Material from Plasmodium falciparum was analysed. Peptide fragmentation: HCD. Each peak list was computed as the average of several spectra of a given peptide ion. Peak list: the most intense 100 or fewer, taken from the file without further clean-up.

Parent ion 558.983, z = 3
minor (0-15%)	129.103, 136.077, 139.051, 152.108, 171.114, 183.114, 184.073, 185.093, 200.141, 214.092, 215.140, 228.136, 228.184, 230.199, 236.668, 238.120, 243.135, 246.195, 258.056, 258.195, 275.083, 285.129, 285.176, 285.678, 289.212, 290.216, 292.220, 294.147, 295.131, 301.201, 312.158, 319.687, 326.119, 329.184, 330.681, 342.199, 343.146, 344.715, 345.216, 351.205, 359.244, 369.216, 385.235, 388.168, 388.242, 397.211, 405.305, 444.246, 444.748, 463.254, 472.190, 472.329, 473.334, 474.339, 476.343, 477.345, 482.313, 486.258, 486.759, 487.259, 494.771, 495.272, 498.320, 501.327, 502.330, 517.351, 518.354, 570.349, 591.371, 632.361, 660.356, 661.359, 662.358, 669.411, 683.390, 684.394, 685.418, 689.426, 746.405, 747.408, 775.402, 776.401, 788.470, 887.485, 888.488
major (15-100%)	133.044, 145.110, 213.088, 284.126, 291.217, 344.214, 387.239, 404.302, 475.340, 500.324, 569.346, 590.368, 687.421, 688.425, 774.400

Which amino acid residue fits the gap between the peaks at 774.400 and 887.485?
The peaks are 113.085 apart, matching leucine or isoleucine (L/I) with residue mass 113.084.

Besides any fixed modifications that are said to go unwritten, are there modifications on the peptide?
Yes, namely an iTRAQ 4-plex tag on the N-terminus, carbamidomethylation on C4 and an iTRAQ 4-plex tag on K12.

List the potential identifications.
* (itraq4)-LEIC(cam)NLTPDALK(itraq4) (confidence 99%)

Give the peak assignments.
133.044 Imm-C(cam), 145.110 cleaved tag, 185.093 int. PD-CO, 200.141 int. NL-CO, 213.088 int. PD, 214.092 int. PD M+1, 215.140 int. LT, 228.136 int. NL, 230.199 a1, 243.135 int. EI, 258.195 b1, 275.083 int. C(cam)N, 284.126 int. PDA, 285.129 int. PDA M+1, 291.217 y1, 292.220 y1 M+1, 329.184 int. NLT, 344.214 y5^2, 344.715 y5^2 M+1, 345.216 y5^2 M+2, 359.244 a2, 387.239 b2, 388.168 int. IC(cam)N, 388.242 b2 M+1, 397.211 int. PDAL, 404.302 y2, 405.305 y2 M+1, 472.329 a3, 473.334 a3 M+1, 474.339 a3 M+2, 475.340 y3, 476.343 y3 M+1, 477.345 y3 M+2, 482.313 b3-H2O, 500.324 b3, 501.327 b3 M+1, 502.330 b3 M+2, 590.368 y4, 591.371 y4 M+1, 632.361 a4, 660.356 b4, 661.359 b4 M+1, 662.358 b4 M+2, 669.411 y5-H2O, 687.421 y5, 688.425 y5 M+1, 689.426 y5 M+2, 746.405 a5, 747.408 a5 M+1, 774.400 b5, 775.402 b5 M+1, 776.401 b5 M+2, 788.470 y6, 887.485 b6, 888.488 b6 M+1

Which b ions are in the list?
b1, b2, b3, b4, b5 and b6.

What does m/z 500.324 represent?
The signal at m/z 500.324 corresponds to b3, namely the first 3 residues (LEI), charge 1+.

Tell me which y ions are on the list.
y1, y2, y3, y4, y5 and y6.